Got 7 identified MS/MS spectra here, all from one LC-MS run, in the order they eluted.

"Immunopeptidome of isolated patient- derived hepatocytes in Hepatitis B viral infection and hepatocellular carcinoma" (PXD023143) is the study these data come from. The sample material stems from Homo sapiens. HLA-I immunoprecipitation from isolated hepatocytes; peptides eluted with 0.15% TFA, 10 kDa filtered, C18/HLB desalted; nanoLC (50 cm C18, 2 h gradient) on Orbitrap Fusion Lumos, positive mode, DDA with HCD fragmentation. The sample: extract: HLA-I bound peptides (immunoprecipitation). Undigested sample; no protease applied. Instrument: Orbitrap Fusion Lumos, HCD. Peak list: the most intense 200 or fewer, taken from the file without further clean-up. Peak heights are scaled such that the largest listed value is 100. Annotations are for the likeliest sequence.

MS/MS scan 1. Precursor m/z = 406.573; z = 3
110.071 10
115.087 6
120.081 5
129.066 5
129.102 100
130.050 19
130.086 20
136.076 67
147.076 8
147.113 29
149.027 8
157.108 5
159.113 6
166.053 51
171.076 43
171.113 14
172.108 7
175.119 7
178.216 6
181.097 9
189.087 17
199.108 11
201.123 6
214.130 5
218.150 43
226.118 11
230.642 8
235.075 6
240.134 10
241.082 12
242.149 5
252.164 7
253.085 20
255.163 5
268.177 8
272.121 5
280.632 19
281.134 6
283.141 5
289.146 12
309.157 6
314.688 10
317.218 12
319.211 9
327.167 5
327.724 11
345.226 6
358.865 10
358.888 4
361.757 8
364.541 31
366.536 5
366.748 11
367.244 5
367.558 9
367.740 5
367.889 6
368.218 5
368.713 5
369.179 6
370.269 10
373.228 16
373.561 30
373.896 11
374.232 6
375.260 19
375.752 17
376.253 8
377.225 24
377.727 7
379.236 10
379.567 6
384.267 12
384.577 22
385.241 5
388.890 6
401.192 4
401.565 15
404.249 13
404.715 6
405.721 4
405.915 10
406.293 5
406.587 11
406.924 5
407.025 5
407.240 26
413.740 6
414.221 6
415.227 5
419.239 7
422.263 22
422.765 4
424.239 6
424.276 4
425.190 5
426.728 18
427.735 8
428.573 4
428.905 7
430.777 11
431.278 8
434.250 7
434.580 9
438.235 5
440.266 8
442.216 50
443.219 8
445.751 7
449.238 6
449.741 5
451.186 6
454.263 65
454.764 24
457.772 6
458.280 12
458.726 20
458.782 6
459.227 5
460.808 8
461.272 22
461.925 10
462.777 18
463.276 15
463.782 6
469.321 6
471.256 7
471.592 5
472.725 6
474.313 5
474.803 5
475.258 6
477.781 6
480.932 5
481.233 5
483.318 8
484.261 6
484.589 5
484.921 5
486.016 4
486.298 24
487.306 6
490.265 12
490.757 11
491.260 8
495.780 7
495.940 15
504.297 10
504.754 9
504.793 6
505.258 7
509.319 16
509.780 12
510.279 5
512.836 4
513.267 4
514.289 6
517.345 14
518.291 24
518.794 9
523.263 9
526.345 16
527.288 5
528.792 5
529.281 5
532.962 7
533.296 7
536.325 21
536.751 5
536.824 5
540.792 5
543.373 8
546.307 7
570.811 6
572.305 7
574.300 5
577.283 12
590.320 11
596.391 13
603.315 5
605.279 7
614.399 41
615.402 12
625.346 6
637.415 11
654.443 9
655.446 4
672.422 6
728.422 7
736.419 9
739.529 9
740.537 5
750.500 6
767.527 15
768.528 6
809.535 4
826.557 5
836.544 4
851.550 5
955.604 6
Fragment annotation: 166.053 y1 +M[Oxidation]; 253.085 y2 +S; 451.186 y4 +PT; 526.345 b4; 654.443 b5 +K; 327.724 b5^2+; 767.527 b6 +L; 384.267 b6^2+; 483.318 b8^2+ +PT; 189.087 y2-CH4SO; 235.075 y2-H2O; 268.177 b2-NH3; 509.319 b4-NH3; 255.163 b4-NH3^2+; 637.415 b5-NH3; 319.211 b5-NH3^2+; 750.500 b6-NH3; 375.260 b6-H2O^2+; 375.752 b6-NH3^2+; 424.276 b7-NH3^2+; 474.313 b8-H2O^2+; 474.803 b8-NH3^2+; 739.529 a6; 385.241 p-CH4SO^3+; 376.253 b6-NH3^2+ isotope; 655.446 b5 isotope; 740.537 a6 isotope; 768.528 b6 isotope
Leading candidate: KRLQKLPTSM[Oxidation]
Assignment confidence: probable
Probable second peptide in the scan: GRNNYPTIRK (3+, m/z 406.90): 147.113 y1; 214.130 b2; 442.216 b4; 517.345 y4; 605.279 b5; 614.399 y5

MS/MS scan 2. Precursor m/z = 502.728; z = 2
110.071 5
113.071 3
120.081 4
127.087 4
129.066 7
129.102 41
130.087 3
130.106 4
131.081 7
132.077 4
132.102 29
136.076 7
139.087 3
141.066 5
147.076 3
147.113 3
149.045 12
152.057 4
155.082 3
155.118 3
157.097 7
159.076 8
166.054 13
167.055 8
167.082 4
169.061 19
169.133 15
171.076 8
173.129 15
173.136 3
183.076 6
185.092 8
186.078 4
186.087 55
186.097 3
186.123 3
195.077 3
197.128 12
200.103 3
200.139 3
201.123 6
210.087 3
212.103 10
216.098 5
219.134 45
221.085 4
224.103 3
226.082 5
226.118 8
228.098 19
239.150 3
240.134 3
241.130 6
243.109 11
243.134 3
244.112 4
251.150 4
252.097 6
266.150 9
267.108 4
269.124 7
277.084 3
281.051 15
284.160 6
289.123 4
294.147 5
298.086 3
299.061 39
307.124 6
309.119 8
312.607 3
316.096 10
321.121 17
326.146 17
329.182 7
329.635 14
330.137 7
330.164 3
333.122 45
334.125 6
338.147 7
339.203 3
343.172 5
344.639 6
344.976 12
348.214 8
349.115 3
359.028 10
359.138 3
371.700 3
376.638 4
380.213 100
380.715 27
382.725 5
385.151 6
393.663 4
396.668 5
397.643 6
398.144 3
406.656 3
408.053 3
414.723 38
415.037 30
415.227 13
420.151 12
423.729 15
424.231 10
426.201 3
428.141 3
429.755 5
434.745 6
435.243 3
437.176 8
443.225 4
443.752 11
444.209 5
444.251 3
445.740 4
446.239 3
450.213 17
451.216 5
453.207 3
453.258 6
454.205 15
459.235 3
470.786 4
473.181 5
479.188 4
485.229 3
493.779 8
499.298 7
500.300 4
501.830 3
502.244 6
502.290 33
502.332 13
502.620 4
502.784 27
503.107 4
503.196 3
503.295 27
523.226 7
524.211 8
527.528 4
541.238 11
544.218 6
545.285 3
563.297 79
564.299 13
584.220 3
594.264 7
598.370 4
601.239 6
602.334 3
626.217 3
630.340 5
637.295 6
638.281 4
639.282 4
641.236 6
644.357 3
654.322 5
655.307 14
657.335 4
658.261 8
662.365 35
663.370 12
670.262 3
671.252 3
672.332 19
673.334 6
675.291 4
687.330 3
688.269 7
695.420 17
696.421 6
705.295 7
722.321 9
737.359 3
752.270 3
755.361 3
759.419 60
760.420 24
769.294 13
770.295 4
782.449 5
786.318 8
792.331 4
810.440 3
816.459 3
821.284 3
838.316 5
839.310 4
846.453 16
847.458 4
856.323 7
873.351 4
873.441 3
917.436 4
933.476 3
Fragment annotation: 132.102 y1 +I; 219.134 y2 +S; 672.332 y6; 186.087 b2 +GQ; 333.122 b3 +M[Oxidation]; 544.218 b5 +PN; 658.261 b6 +N; 786.318 b7 +Q; 873.351 b8 +S; 201.123 y2-H2O; 329.182 y3-H2O; 330.164 y3-NH3; 443.225 y4-H2O; 444.209 y4-NH3; 654.322 y6-H2O; 655.307 y6-NH3; 169.061 b2-NH3; 269.124 b3-CH4SO; 316.096 b3-NH3; 594.264 b6-CH4SO; 641.236 b6-NH3; 722.321 b7-CH4SO; 769.294 b7-NH3; 856.323 b8-NH3; 326.146 internal PNN; 359.138 internal M[Oxidation]PN; 454.205 internal PNNQ; 473.181 internal M[Oxidation]PNN; 541.238 internal PNNQS; 334.125 b3 isotope; 673.334 y6 isotope; 770.295 b7-NH3 isotope
Leading candidate: GQM[Oxidation]PNNQSI
Assignment confidence: confident

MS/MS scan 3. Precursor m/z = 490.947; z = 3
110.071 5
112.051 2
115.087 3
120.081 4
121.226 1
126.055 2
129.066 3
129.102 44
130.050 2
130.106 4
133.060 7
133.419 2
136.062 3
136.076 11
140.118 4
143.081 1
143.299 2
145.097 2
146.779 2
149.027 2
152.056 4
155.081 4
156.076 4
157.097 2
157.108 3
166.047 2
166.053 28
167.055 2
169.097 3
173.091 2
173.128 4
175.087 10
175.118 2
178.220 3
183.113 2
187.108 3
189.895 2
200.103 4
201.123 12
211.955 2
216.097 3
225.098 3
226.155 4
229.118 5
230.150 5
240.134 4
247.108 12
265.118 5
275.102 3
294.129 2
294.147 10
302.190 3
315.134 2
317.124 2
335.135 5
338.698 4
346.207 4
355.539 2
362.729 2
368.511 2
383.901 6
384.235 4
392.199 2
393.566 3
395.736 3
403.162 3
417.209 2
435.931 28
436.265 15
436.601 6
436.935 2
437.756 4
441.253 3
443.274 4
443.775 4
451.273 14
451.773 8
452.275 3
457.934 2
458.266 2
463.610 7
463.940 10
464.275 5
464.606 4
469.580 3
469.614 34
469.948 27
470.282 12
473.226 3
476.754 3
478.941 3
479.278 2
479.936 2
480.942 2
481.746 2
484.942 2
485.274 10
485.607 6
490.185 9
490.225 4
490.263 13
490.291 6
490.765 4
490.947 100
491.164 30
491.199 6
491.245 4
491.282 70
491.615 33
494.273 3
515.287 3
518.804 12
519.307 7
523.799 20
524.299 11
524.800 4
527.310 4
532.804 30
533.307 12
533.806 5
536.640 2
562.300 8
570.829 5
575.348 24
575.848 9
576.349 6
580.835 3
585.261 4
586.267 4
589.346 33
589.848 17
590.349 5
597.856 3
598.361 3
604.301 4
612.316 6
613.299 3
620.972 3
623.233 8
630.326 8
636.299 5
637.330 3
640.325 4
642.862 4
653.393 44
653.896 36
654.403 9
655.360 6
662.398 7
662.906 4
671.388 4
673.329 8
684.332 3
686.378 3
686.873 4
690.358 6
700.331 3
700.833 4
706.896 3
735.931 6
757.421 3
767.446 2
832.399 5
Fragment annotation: 166.053 y1 +M[Oxidation]; 294.147 y2 +K; 157.108 b2^2+ +RR; 338.698 b5^2+ +YLS; 451.273 b7^2+ +PK; 532.804 b8^2+ +Y; 653.393 b10^2+ +IK; 230.150 y2-CH4SO; 523.799 b8-H2O^2+; 580.835 b9-NH3^2+; 469.614 p-CH4SO^3+; 484.942 p-H2O^3+; 485.274 p-NH3^3+; 490.947 p^3+; 136.076 Y immonium; 167.055 y1 isotope; 451.773 b7^2+ isotope; 452.275 b7^2+ 2nd isotope; 469.948 p-CH4SO^3+ isotope; 470.282 p-CH4SO^3+ 2nd isotope; 485.607 p-NH3^3+ isotope; 524.299 b8-H2O^2+ isotope; 524.800 b8-H2O^2+ 2nd isotope; 533.307 b8^2+ isotope; 533.806 b8^2+ 2nd isotope; 653.896 b10^2+ isotope; 654.403 b10^2+ 2nd isotope
Leading candidate: RRYLSPKYIKM[Oxidation]
Assignment confidence: confident

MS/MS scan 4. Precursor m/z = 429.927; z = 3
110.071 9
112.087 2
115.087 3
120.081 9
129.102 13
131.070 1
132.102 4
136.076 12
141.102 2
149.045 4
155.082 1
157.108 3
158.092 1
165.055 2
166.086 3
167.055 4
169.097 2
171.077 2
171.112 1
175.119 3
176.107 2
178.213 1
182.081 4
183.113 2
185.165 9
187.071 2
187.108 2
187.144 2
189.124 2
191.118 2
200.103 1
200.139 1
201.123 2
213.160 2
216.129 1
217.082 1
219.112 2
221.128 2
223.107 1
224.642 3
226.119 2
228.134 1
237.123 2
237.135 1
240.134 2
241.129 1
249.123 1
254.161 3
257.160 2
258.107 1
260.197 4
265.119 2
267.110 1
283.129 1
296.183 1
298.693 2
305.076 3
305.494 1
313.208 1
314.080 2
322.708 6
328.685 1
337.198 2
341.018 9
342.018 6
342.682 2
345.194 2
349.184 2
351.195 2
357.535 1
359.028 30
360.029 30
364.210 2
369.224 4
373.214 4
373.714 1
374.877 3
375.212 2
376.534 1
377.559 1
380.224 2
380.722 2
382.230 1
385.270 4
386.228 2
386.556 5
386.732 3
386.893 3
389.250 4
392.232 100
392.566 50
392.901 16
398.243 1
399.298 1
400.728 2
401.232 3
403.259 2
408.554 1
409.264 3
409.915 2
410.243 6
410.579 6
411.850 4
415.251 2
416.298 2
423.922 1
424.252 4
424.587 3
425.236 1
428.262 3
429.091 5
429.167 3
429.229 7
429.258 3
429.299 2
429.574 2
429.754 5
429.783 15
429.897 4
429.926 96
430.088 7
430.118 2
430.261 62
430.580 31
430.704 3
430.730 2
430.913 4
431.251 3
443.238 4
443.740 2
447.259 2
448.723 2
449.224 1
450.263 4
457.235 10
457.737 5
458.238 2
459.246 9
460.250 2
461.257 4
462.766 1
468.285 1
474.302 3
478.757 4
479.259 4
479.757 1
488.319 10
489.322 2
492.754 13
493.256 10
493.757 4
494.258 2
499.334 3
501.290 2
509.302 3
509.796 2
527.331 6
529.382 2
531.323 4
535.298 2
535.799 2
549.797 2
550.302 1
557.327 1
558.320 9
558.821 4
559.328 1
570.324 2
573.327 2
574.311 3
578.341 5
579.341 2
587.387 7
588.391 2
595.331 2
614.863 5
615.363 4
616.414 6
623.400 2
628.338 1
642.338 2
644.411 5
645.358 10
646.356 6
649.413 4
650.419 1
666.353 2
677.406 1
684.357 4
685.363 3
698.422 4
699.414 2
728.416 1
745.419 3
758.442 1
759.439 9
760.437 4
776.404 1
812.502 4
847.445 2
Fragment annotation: 132.102 y1 +L; 389.250 y3 +TR; 488.319 y4 +V; 587.387 y5 +V; 812.502 y7 +PQ; 313.208 b2 +RR; 157.108 b2^2+; 573.327 b4 +YP; 351.195 b5^2+ +Q; 400.728 b6^2+ +V; 450.263 b7^2+ +V; 698.422 y6-NH3; 398.243 y7-NH3^2+; 557.327 y9-H2O^2+; 296.183 b2-NH3; 459.246 b3-NH3; 684.357 b5-NH3; 342.682 b5-NH3^2+; 570.324 b9-NH3^2+; 423.922 p-H2O^3+; 424.252 p-NH3^3+; 429.926 p^3+; 112.087 R-NH3 immonium; 136.076 Y immonium; 424.587 p-NH3^3+ isotope; 430.261 p^3+ isotope; 460.250 b3-NH3 isotope; 489.322 y4 isotope; 588.391 y5 isotope; 685.363 b5-NH3 isotope
Leading candidate: RRYPQVVTRL
Assignment confidence: probable
Probable second peptide in the scan: TRIGVM[Oxidation]SLIRK (3+, m/z 430.60): 416.298 y3; 428.262 b4; 527.331 b5; 529.382 y4; 616.414 y5

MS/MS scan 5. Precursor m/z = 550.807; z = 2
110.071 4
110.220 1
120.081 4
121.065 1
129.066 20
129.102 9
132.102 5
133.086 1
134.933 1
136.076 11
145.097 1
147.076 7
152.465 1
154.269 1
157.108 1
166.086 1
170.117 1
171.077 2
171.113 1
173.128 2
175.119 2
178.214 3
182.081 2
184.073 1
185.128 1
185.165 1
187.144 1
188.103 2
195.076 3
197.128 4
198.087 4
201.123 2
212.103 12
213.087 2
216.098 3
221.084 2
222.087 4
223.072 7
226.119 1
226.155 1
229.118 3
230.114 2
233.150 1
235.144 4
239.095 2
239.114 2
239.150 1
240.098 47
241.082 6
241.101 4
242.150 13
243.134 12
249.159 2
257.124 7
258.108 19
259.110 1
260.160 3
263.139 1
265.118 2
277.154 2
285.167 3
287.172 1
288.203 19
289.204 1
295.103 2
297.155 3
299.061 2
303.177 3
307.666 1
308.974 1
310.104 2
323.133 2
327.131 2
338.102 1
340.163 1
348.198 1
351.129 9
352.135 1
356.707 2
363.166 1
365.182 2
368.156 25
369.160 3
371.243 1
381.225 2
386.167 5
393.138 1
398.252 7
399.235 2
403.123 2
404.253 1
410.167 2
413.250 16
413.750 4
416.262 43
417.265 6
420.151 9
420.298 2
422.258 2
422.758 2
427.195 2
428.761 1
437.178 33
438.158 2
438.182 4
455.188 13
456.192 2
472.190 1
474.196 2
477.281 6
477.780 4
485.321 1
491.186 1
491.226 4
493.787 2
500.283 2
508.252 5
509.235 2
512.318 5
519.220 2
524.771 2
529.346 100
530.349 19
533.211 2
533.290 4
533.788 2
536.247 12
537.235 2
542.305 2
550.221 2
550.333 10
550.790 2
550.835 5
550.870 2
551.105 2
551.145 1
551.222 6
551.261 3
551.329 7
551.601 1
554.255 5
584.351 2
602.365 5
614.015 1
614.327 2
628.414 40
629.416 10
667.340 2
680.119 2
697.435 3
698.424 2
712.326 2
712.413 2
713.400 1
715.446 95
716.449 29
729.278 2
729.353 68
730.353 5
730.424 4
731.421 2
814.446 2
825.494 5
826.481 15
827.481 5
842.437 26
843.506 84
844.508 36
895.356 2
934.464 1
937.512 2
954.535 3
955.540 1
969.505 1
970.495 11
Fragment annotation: 132.102 y1 +I; 288.203 y2 +R; 416.262 y3 +Q; 529.346 y4 +L; 628.414 y5 +V; 715.446 y6 +S; 843.506 y7 +Q; 422.258 y7^2+; 258.108 b2 +EQ; 386.167 b3 +Q; 969.505 b8; 398.252 y3-H2O; 399.235 y3-NH3; 512.318 y4-NH3; 697.435 y6-H2O; 698.424 y6-NH3; 825.494 y7-H2O; 826.481 y7-NH3; 413.250 y7-H2O^2+; 954.535 y8-NH3; 477.281 y8-H2O^2+; 240.098 b2-H2O; 241.082 b2-NH3; 368.156 b3-H2O; 455.188 b4-H2O; 554.255 b5-H2O; 667.340 b6-H2O; 230.114 a2; 188.103 internal QS-CO; 198.087 internal QS-H2O; 216.098 internal QS; 242.150 internal LQ; 257.124 internal QQ; 285.167 internal QR; 241.101 b2-H2O isotope; 259.110 b2 isotope; 289.204 y2 isotope; 369.160 b3-H2O isotope; 413.750 y7-H2O^2+ isotope; 417.265 y3 isotope; 422.758 y7^2+ isotope; 456.192 b4-H2O isotope; 477.780 y8-H2O^2+ isotope; 530.349 y4 isotope; 629.416 y5 isotope; 716.449 y6 isotope; 827.481 y7-NH3 isotope; 844.508 y7 isotope; 955.540 y8-NH3 isotope
Leading candidate: EQQSVLQRI
Assignment confidence: confident

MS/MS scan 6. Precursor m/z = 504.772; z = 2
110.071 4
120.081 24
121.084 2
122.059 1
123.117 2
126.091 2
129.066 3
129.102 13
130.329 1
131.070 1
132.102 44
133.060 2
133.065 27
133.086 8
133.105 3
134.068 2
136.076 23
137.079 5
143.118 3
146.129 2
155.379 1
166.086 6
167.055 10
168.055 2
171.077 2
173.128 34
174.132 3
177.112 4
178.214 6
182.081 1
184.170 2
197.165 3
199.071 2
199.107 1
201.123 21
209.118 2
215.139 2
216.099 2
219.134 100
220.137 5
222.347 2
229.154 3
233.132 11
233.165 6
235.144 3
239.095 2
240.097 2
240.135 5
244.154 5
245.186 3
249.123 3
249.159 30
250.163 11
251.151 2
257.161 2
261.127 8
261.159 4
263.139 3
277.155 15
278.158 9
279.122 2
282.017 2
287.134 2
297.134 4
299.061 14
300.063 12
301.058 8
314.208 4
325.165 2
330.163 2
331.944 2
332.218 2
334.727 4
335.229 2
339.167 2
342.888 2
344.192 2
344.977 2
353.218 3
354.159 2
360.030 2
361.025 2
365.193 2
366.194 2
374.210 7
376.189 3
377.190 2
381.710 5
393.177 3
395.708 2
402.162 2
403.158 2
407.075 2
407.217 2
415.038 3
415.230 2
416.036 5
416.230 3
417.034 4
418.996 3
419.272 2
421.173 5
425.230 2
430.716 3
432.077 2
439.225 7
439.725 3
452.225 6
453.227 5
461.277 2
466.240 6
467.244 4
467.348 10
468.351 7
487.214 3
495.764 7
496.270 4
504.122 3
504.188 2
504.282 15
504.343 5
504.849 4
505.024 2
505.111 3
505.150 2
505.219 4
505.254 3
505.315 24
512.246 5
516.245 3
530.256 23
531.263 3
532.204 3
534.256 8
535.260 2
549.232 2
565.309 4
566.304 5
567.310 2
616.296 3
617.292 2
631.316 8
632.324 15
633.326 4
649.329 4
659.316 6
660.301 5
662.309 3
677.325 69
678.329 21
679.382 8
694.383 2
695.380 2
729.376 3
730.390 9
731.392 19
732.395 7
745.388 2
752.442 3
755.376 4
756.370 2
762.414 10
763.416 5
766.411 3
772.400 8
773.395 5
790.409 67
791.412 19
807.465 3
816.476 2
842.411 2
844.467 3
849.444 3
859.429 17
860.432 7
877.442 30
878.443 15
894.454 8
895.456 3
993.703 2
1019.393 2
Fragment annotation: 132.102 y1 +I; 219.134 y2 +S; 332.218 y3 +L; 257.161 b2 +KQ; 344.192 b3 +S; 415.230 b4 +A; 530.256 b5 +D; 677.325 b6 +F; 339.167 b6^2+; 790.409 b7 +L; 395.708 b7^2+; 877.442 b8 +S; 439.225 b8^2+; 201.123 y2-H2O; 314.208 y3-H2O; 461.277 y4-H2O; 240.135 b2-NH3; 512.246 b5-H2O; 659.316 b6-H2O; 660.301 b6-NH3; 330.163 b6-H2O^2+; 772.400 b7-H2O; 859.429 b8-H2O; 430.716 b8-NH3^2+; 649.329 a6; 762.414 a7; 849.444 a8; 495.764 p-H2O^2+; 216.099 internal QS; 233.165 internal FL-CO; 261.159 internal FL; 287.134 internal QSA; 376.189 internal DFL; 402.162 internal QSAD; 421.173 internal SADF; 120.081 F immonium; 121.084 F immonium isotope; 220.137 y2 isotope; 439.725 b8^2+ isotope; 496.270 p-H2O^2+ isotope; 531.263 b5 isotope; 678.329 b6 isotope; 763.416 a7 isotope; 791.412 b7 isotope; 860.432 b8-H2O isotope; 878.443 b8 isotope
Leading candidate: KQSADFLSI
Assignment confidence: confident

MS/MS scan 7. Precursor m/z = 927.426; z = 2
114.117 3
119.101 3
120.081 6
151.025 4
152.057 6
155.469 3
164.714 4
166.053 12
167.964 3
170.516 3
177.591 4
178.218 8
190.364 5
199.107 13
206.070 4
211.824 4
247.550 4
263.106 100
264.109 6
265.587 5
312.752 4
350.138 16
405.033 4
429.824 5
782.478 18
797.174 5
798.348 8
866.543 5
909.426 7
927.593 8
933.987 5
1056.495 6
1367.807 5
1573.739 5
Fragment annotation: 166.053 y1 +M[Oxidation]; 350.138 y3 +SP; 798.348 y7; 263.106 b2 +FD; 909.426 b9; 1056.495 b10 +F; 199.107 y2-CH4SO; 1573.739 b15-H2O; 120.081 F immonium; 264.109 b2 isotope
Leading candidate: FDTASTGKTFPGFFSPM[Oxidation]
Assignment confidence: probable